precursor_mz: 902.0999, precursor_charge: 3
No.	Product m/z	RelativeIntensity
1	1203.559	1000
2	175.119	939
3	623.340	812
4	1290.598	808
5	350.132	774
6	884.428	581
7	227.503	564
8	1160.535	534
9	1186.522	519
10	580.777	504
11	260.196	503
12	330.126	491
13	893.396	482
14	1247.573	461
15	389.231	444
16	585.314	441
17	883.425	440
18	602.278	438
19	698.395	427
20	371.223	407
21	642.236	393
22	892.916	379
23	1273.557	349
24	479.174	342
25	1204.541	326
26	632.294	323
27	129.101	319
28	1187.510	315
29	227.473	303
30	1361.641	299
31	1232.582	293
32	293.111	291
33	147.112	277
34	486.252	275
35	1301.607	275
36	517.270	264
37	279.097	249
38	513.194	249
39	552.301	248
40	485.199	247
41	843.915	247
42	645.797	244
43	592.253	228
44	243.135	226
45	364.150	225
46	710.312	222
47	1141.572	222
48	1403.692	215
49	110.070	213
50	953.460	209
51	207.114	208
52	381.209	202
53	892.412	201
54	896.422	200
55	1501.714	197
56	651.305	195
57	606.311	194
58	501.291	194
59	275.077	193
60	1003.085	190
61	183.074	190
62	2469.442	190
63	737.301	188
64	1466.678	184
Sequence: KEDIVLNSQNC(cam)ISPSETR(cit)DQVDR, 40%; or anything else, 60%
Peak assignments:
y(1) 175.119
y(4) 517.270
y(5) 632.294
y(10) 1203.559
y(10)++ 602.278
y(11) 1290.598
y(11)++ 645.797
y(12) 1403.692
b(4) 486.252
b(5) 585.314
b(6) 698.395
b(10) 1141.572
b(11) 1301.607
b(11)++ 651.305
b(13) 1501.714
y(10)-NH3 1186.522
y(11)-NH3 1273.557
precursor-NH3+++ 896.422

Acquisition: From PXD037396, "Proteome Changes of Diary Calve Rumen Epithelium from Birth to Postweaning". The sample was sourced from Bos taurus. Sample conditions: strain: Holstein; material: rumen epithelium. The digesting enzyme was trypsin. Instrument used: Q Exactive HF. Fragmentation used: HCD.